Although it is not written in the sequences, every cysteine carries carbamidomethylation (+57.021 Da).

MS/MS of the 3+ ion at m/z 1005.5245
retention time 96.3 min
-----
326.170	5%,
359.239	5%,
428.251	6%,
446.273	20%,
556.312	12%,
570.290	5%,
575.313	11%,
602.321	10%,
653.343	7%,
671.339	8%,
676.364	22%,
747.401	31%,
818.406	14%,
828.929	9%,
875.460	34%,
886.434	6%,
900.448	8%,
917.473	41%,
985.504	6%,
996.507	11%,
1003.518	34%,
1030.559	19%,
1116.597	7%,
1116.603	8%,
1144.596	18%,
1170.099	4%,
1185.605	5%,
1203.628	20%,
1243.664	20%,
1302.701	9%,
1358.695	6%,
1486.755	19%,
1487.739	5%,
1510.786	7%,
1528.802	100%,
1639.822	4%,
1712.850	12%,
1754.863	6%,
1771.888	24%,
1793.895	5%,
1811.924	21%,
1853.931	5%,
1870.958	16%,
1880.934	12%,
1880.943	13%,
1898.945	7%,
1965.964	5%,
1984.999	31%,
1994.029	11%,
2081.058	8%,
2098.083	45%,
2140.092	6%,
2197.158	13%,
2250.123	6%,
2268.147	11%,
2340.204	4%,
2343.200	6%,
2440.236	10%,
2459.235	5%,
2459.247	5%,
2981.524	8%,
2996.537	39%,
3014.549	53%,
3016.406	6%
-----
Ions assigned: 359.239 = y(3); 446.273 = y(4); 575.313 = y(5); 676.364 = y(6); 747.401 = y(7); 875.460 = y(8); 1003.518 = y(9); 1116.603 = y(10); 1203.628 = y(11); 602.321 = y(11)(2+); 1302.701 = y(12); 1528.802 = y(14); 828.929 = y(15)(2+); 1771.888 = y(16); 1870.958 = y(17); 1984.999 = y(18); 2098.083 = y(19); 2197.158 = y(20); 2459.247 = y(22); 428.251 = b(4); 556.312 = b(5); 671.339 = b(6); 818.406 = b(7); 917.473 = b(8); 1030.559 = b(9); 1144.596 = b(10); 1243.664 = b(11); 1358.695 = b(12); 1486.755 = b(13); 1712.850 = b(15); 1811.924 = b(16); 1898.945 = b(17); 2140.092 = b(19); 2268.147 = b(20); 2440.236 = b(22); 985.504 = y(9)-H2O; 1510.786 = y(14)-H2O; 1639.822 = y(15)-NH3; 1754.863 = y(16)-NH3; 1853.931 = y(17)-NH3; 2081.058 = y(19)-NH3; 900.448 = b(8)-NH3; 1793.895 = b(16)-H2O; 1880.943 = b(17)-H2O; 1994.029 = b(18)-H2O; 2250.123 = b(20)-H2O; 3014.549 = parent; 326.170 = int. PEV
Putative IDs:
1. ISNLQDFVLNVDQPEVSLQQATESALR [very strong, 99%]
Molecular formula: C130H212N36O46
Monoisotopic mass: 3013.5356 Da
Share of listed intensity explained: 86%
Bonds covered: 20 of 26

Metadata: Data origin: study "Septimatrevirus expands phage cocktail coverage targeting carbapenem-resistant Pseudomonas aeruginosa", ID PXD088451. The protein sample was treated with trypsin for digestion. Source instrument: timsTOF HT.